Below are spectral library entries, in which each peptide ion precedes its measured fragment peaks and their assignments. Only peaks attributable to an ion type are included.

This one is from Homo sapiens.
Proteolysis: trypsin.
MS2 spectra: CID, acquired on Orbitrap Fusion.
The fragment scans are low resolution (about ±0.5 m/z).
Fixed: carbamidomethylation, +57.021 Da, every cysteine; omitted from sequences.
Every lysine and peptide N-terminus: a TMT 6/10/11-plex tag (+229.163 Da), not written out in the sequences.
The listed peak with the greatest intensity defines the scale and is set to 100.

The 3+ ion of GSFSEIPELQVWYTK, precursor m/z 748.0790
709.0[100] (b11 2+)
934.1[92] (b14 2+)
883.6[60] (b13 2+)
376.2[39] (y1)
850.4[39] (b6)
826.4[38] (y4)
801.9[31] (b12 2+)
640.3[30] (y3)
477.3[24] (y2)
595.4[13] (b9 2+)
925.5[11] (y5)
827.5[11] (y4 13C)
1416.6[8] (b11)
808.3[8] (y4-H2O)
737.3[7] (b5)
377.1[6] (y1 13C)
1076.4[6] (b8)
How sure: confident

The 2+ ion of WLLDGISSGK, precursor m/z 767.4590
757.4[100] (b4)
777.4[95] (y6)
607.4[42] (y4)
520.3[35] (y3)
1005.5[30] (y8)
927.5[28] (b6)
892.4[27] (y7)
642.4[26] (b3)
529.2[25] (b2)
1118.7[23] (y9)
416.2[18] (b1)
778.3[16] (y6 13C)
433.2[15] (y2)
1014.5[13] (b7)
380.2[12] (y6-H2O 2+)
814.4[10] (b5)
376.2[9] (y1)
996.5[9] (b7-H2O)
720.5[9] (y5)
1006.6[8] (y8 13C)
1158.6[8] (b9)
893.4[7] (y7 13C)
How sure: confident

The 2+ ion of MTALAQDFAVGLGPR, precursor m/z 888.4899
816.5[100] (y8)
960.6[85] (b7)
1415.7[50] (y14)
1130.6[47] (y11)
646.4[37] (b4)
1243.6[32] (y12)
717.4[29] (b5)
1059.5[29] (y10)
1314.7[29] (y13)
533.2[26] (b3)
1277.6[23] (b10)
931.5[21] (y9)
1178.6[20] (b9)
845.5[18] (b6)
879.6[18] (parent-H2O 2+)
462.2[17] (b2)
361.2[14] (b1)
499.3[14] (y5)
1447.7[12] (b12)
817.4[11] (y8 13C)
1131.6[11] (y11 13C)
669.3[9] (y7)
1107.5[9] (b8)
333.2[7] (a1)
598.3[7] (y6)
1041.5[7] (y10-H2O)
1334.7[7] (b11)
1416.7[6] (y14 13C)
1060.4[5] (y10 13C)
1504.7[5] (b13)
How sure: confident

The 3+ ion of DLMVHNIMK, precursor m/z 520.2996
470.3[100] (b6 2+)
514.7[67] (parent-H2O 3+)
507.3[55] (y2)
413.3[40] (b5 2+)
688.4[32] (b4)
526.9[28] (b7 2+)
734.4[24] (y4)
620.4[24] (y3)
376.3[20] (y1)
436.3[15] (y5 2+)
508.3[11] (y2 13C)
589.3[7] (b3)
735.4[6] (y4 13C)
825.4[5] (b5)
621.4[5] (y3 13C)
689.4[5] (b4 13C)
607.8[5] (y8 2+)
345.1[3] (b1)
377.3[2] (y1 13C)
How sure: confident